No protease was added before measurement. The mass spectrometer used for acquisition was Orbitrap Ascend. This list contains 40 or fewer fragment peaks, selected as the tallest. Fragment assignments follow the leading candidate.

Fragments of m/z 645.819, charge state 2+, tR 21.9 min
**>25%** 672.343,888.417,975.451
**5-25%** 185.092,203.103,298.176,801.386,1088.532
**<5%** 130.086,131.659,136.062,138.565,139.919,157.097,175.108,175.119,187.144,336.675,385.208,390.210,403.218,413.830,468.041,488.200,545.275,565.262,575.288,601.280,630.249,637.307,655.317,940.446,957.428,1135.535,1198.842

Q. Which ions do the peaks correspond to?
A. 175.108: a2 | 175.119: y1 | 185.092: b2-H2O | 203.103: b2 | 298.176: b3-H2O | 336.675: y6++ | 385.208: b4-H2O | 390.210: y3 | 403.218: b4 | 575.288: y5 | 601.280: b6-H2O | 637.307: precursor-NH3++ | 655.317: y6-NH3 | 672.343: y6 | 801.386: y7 | 888.417: y8 | 975.451: y9 | 1088.532: y10

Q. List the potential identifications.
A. TTLSSEPGQSQR (0.99)

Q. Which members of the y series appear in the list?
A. y1, y3, y5, y6, y7, y8, y9 and y10.

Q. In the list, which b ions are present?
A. b2 and b4.

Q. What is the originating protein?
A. Transcription factor SOX-9 (SOX9, P48436), residues 383 to 394.